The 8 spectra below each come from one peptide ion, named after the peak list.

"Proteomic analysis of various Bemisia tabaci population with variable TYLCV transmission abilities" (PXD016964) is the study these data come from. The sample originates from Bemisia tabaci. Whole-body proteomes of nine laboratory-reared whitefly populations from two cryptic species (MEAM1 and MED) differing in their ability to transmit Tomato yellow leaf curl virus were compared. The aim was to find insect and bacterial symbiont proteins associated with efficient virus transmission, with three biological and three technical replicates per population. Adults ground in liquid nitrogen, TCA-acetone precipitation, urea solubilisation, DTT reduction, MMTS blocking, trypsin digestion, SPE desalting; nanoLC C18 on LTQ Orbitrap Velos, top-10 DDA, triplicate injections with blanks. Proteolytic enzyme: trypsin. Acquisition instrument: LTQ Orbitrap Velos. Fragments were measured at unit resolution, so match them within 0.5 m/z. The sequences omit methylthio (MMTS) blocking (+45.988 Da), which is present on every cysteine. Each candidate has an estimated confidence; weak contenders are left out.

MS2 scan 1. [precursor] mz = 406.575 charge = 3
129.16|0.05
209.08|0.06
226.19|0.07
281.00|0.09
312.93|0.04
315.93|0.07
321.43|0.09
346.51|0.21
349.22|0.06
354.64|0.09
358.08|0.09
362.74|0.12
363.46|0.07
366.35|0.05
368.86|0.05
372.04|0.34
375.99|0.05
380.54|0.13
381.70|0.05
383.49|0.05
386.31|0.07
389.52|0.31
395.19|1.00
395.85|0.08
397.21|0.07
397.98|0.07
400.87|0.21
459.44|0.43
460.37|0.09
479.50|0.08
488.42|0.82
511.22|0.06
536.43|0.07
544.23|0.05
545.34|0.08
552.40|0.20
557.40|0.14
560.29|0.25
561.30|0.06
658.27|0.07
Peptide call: NKGPNFTIAKK (confidence 0.90)
Modifications: none | Intensity explained: 47% | Neutral mass: 1216.703 Da
Marked peaks: 459.44 -> y4+ | 560.29 -> y5+ +T | 281.00 -> y5++ | 354.64 -> y6++ +F | 488.42 -> y9++ +GPN | 552.40 -> y10++ +K | 397.21 -> b4+ | 511.22 -> b5+ +N | 658.27 -> b6+ +F | 380.54 -> b7++ +T | 536.43 -> b10++ +IAK | 358.08 -> b10+++ | 226.19 -> b2-NH3+ | 400.87 -> precursor-H2O+++ | 460.37 -> y4+ isotope | 561.30 -> y5+ isotope

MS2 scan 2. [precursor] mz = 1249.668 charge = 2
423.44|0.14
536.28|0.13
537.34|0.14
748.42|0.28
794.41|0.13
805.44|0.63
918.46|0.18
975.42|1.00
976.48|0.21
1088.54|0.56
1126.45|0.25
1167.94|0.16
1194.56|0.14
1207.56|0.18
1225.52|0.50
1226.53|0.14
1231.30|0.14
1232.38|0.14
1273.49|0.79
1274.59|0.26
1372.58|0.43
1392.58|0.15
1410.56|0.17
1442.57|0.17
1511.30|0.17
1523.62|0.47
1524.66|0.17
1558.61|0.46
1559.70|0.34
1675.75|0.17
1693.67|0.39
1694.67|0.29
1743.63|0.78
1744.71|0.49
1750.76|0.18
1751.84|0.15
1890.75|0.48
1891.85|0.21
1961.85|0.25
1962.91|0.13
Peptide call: GPGLVLAFGQGEVGQLGLGPDIFEK (confidence 0.99)
Modifications: none | Intensity explained: 91% | Neutral mass: 2497.321 Da
Marked peaks: 536.28 -> y4+ | 748.42 -> y6+ +PD | 805.44 -> y7+ +G | 918.46 -> y8+ +L | 975.42 -> y9+ +G | 1088.54 -> y10+ +L | 1273.49 -> y12+ +GQ | 1372.58 -> y13+ +V | 1558.61 -> y15+ +GE | 1743.63 -> y17+ +GQ | 1890.75 -> y18+ +F | 1961.85 -> y19+ +A | 537.34 -> b6+ | 1126.45 -> b12+ | 1225.52 -> b13+ +V | 1410.56 -> b15+ +GQ | 1523.62 -> b16+ +L | 1693.67 -> b18+ +GL | 1750.76 -> b19+ +G | 1962.91 -> b21+ +PD | 794.41 -> b9-H2O+ | 1207.56 -> b13-H2O+ | 1392.58 -> b15-H2O+ | 1675.75 -> b18-H2O+ | 976.48 -> y9+ isotope | 1226.53 -> b13+ isotope | 1274.59 -> y12+ isotope | 1524.66 -> b16+ isotope | 1559.70 -> y15+ isotope | 1694.67 -> b18+ isotope | 1744.71 -> y17+ isotope | 1751.84 -> b19+ isotope | 1891.85 -> y18+ isotope

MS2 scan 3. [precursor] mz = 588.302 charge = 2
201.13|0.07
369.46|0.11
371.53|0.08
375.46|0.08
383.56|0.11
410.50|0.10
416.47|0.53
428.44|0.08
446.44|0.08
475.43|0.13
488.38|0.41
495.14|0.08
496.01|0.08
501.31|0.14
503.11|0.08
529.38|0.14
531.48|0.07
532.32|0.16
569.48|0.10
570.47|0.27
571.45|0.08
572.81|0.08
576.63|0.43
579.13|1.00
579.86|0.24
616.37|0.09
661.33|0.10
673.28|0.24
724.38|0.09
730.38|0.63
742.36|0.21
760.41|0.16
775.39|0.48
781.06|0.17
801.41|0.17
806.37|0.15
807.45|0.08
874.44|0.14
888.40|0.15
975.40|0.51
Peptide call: SSLSAGGSLPGSR (confidence 0.99)
Modifications: none | Intensity explained: 46% | Neutral mass: 1174.589 Da
Marked peaks: 416.47 -> y4+ | 529.38 -> y5+ +L | 616.37 -> y6+ +S | 673.28 -> y7+ +G | 730.38 -> y8+ +G | 801.41 -> y9+ +A | 888.40 -> y10+ +S | 501.31 -> y11++ +L | 375.46 -> b4+ | 446.44 -> b5+ +A | 503.11 -> b6+ +G | 760.41 -> b9+ +GSL | 742.36 -> b9-H2O+ | 579.13 -> precursor-H2O++

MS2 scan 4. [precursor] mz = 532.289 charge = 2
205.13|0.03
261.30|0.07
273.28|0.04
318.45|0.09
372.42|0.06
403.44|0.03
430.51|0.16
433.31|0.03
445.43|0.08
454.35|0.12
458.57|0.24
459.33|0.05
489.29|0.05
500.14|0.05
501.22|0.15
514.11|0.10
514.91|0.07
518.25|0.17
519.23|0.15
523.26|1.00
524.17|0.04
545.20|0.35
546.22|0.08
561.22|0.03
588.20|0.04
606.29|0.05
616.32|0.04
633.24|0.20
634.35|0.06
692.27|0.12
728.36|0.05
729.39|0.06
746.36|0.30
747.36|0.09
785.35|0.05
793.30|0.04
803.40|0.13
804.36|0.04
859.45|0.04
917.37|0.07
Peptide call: FGIIDKENK (confidence 0.90)
Modifications: none | Intensity explained: 57% | Neutral mass: 1062.563 Da
Marked peaks: 518.25 -> y4+ | 633.24 -> y5+ +D | 746.36 -> y6+ +I | 859.45 -> y7+ +I | 430.51 -> y7++ | 205.13 -> b2+ +FG | 803.40 -> b7+ | 917.37 -> b8+ +N | 501.22 -> y4-NH3+ | 616.32 -> y5-NH3+ | 728.36 -> y6-H2O+ | 729.39 -> y6-NH3+ | 785.35 -> b7-H2O+ | 523.26 -> precursor-H2O++ | 634.35 -> y5+ isotope | 747.36 -> y6+ isotope | 804.36 -> b7+ isotope

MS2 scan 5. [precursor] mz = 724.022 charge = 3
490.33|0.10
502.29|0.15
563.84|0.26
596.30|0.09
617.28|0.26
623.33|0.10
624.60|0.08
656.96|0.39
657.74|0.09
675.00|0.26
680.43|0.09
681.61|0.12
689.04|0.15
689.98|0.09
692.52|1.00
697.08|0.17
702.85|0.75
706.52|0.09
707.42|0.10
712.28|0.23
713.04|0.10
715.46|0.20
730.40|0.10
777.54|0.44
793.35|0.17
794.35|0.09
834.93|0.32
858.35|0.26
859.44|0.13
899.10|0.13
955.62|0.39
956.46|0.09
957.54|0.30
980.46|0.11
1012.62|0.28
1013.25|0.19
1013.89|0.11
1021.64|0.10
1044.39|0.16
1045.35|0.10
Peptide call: KKHNDAVGEM(+15.99)GEQIDQLNK (confidence 0.99)
Modifications: oxidation on M10 | Intensity explained: 52% | Neutral mass: 2169.044 Da
Marked peaks: 502.29 -> y4+ | 617.28 -> y5+ +D | 730.40 -> y6+ +I | 858.35 -> y7+ +Q | 1044.39 -> y9+ +GE | 596.30 -> y10++ +M(+15.99) | 957.54 -> y17++ | 1021.64 -> y18++ +K | 623.33 -> b5+ | 793.35 -> b7+ +AV | 563.84 -> b10++ +GEM(+15.99) | 656.96 -> b12++ +GE | 777.54 -> b14++ +QI | 834.93 -> b15++ +D | 899.10 -> b16++ +Q | 955.62 -> b17++ +L | 490.33 -> b9++ or b4-H2O+ | 1012.62 -> b18++ or y18-H2O++ | 794.35 -> b7+ isotope | 859.44 -> y7+ isotope | 1045.35 -> y9+ isotope

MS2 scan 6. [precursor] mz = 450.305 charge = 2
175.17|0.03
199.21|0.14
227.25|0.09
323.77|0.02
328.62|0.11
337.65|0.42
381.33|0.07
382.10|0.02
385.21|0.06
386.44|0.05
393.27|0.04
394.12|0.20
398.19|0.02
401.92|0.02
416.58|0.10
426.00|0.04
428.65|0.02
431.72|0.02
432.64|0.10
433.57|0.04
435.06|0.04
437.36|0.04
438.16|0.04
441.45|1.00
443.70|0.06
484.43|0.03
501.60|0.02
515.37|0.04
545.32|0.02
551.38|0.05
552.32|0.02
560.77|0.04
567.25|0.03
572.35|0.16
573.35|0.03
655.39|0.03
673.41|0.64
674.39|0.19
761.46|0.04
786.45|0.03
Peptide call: ILTGVIKR (confidence 0.99)
Modifications: none | Intensity explained: 74% | Neutral mass: 898.595 Da
Marked peaks: 175.17 -> y1+ +R | 515.37 -> y4+ +VIK | 572.35 -> y5+ +G | 673.41 -> y6+ +T | 337.65 -> y6++ | 786.45 -> y7+ +L | 394.12 -> y7++ | 227.25 -> b2+ +IL | 385.21 -> b4+ +TG | 484.43 -> b5+ +V | 655.39 -> y6-H2O+ | 199.21 -> a2+ | 441.45 -> precursor-H2O++ | 573.35 -> y5+ isotope | 674.39 -> y6+ isotope

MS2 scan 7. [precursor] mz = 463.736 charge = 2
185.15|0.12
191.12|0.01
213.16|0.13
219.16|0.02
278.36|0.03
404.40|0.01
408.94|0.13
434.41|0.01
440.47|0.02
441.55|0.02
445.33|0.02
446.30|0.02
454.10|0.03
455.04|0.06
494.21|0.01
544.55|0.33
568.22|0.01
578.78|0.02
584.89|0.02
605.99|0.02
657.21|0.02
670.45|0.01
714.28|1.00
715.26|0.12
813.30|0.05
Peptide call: IVGYDMTK (confidence 0.99)
Modifications: none | Intensity explained: 63% | Neutral mass: 925.457 Da
Marked peaks: 714.28 -> y6+ | 813.30 -> y7+ +V | 213.16 -> b2+ +IV | 185.15 -> a2+ | 715.26 -> y6+ isotope

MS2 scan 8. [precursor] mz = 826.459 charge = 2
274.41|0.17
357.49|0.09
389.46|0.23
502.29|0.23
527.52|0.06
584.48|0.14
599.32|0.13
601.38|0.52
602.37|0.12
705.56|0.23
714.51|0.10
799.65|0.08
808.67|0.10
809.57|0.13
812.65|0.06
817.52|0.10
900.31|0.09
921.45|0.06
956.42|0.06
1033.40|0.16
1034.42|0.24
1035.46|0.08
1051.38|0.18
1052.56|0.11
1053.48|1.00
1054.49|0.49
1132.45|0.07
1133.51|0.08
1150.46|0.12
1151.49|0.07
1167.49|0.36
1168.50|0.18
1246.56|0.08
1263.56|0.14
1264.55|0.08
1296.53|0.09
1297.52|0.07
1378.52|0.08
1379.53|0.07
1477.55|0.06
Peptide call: ELLENPQNIVIDVR (confidence 0.90)
Modifications: none | Intensity explained: 87% | Neutral mass: 1650.903 Da
Marked peaks: 274.41 -> y2+ +VR | 502.29 -> y4+ +ID | 601.38 -> y5+ +V | 714.51 -> y6+ +I | 956.42 -> y8+ +QN | 1053.48 -> y9+ +P | 527.52 -> y9++ | 1167.49 -> y10+ +N | 584.48 -> y10++ | 1296.53 -> y11+ +E | 705.56 -> y12++ +L | 599.32 -> b5+ | 1051.38 -> b9+ | 1150.46 -> b10+ +V | 1263.56 -> b11+ +I | 1378.52 -> b12+ +D | 1477.55 -> b13+ +V | 921.45 -> b8-NH3+ | 1033.40 -> b9-H2O+ | 1034.42 -> b9-NH3+ | 1132.45 -> b10-H2O+ | 1133.51 -> b10-NH3+ | 1246.56 -> b11-NH3+ | 817.52 -> precursor-H2O++ | 602.37 -> y5+ isotope | 1052.56 -> b9+ isotope | 1054.49 -> y9+ isotope | 1151.49 -> b10+ isotope | 1168.50 -> y10+ isotope | 1264.55 -> b11+ isotope | 1297.52 -> y11+ isotope | 1379.53 -> b12+ isotope